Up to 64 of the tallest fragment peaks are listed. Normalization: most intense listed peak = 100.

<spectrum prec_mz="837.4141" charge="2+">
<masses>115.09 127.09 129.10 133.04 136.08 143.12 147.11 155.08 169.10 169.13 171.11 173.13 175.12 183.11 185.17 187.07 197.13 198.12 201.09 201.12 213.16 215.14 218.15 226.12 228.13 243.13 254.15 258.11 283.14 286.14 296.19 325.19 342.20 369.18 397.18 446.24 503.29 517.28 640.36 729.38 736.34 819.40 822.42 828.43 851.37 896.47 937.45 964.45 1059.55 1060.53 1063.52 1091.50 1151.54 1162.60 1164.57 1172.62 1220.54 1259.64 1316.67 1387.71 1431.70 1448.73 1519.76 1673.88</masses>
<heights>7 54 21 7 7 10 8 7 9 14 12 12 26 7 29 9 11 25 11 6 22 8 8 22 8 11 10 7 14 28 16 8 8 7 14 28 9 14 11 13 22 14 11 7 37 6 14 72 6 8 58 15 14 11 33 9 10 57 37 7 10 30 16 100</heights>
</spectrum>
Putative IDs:
1) (cam)-PAGNINIDYNEIQR - highly likely, 85%
Mass error: -1.9 ppm | Intensity explained: 30% | Backbone bonds with an ion: 8 of 13 | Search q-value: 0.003 | Measured neutral mass: 1672.814 Da | Order not fixed by the main ion series: N6-I7, Y9-Q13
What each peak is: 175.12 -> y1, 822.42 -> y6, 937.45 -> y7, 1164.57 -> y9, 1448.73 -> y12, 1519.76 -> y13, 155.08 -> b1, 226.12 -> b2, 283.14 -> b3, 397.18 -> b4, 1259.64 -> y10-H2O, 1431.70 -> y12-NH3, 127.09 -> a1, 198.12 -> a2, 828.43 -> prec-H2O^2+, 136.08 -> Y immonium

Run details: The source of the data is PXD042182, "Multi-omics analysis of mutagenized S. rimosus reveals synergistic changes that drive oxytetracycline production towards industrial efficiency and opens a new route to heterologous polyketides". The sample was sourced from Streptomyces rimosus subsp. rimosus. The sample: material: cells. The protein sample was treated with trypsin for digestion. What were the spectra measured on? Q Exactive HF. Note that fragments of known charge are reported as if singly charged.